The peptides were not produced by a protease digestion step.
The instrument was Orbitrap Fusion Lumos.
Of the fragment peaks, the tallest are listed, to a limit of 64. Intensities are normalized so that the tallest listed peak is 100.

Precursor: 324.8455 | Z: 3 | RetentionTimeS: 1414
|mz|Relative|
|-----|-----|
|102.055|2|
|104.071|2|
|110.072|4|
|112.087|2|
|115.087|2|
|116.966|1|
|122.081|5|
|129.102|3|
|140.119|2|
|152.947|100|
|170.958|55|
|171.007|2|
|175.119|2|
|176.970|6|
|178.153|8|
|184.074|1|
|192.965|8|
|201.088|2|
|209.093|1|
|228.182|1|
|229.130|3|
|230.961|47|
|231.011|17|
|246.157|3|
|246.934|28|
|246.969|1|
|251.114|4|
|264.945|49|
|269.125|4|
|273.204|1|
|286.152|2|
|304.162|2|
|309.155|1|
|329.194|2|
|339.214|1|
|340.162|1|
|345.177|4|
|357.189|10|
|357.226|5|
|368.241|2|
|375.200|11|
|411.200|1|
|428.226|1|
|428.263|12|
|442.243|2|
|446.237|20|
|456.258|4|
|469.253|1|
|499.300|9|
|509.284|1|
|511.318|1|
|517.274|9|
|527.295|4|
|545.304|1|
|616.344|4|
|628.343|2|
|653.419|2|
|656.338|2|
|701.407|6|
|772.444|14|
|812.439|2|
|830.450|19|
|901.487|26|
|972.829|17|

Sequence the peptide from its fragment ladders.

The precursor ion (m/z 324.8455, charge 3+) has a neutral mass of 971.515 Da.

Starting from water plus a proton (19.018), the y series reads from the C-terminus:
y2 246.157: +227.139 = a gap, perhaps A + R, or L/I + N, or Q + V
y3 375.200: +129.043 = E
y4 446.237: +71.037 = A
y5 517.274: +71.037 = A
y6 616.344: +99.070 = V
y7 772.444: +156.100 = R
y8 901.487: +129.043 = E
Intact peptide (MH+) less the final y ion: 71.03 = A

For the b series, read from the N-terminus and start from a proton (1.007):
b2 201.088: +200.081 = a gap, perhaps A + E, or C + P
b3 357.189: +156.101 = R
b4 456.258: +99.069 = V
b5 527.295: +71.037 = A

Combined: AERVAAE[227.139]. These steps give only the mass of each gap.

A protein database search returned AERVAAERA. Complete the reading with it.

227.139: RA, 227.138 by calculation
The peptide's calculated mass is 971.515 Da.

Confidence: confident, 99%
Fragment ions: 246.16 [y2] | 375.20 [y3] | 446.24 [y4] | 517.27 [y5] | 616.34 [y6] | 772.44 [y7] | 901.49 [y8] | 201.09 [b2] | 357.19 [b3] | 456.26 [b4] | 527.30 [b5] | 442.24 [b8++] | 229.13 [y2-NH3] | 428.23 [y4-H2O] | 340.16 [b3-NH3] | 509.28 [b5-H2O] | 329.19 [a3] | 428.26 [a4] | 499.30 [a5] | 102.06 [E immonium] | 112.09 [R-NH3 immonium]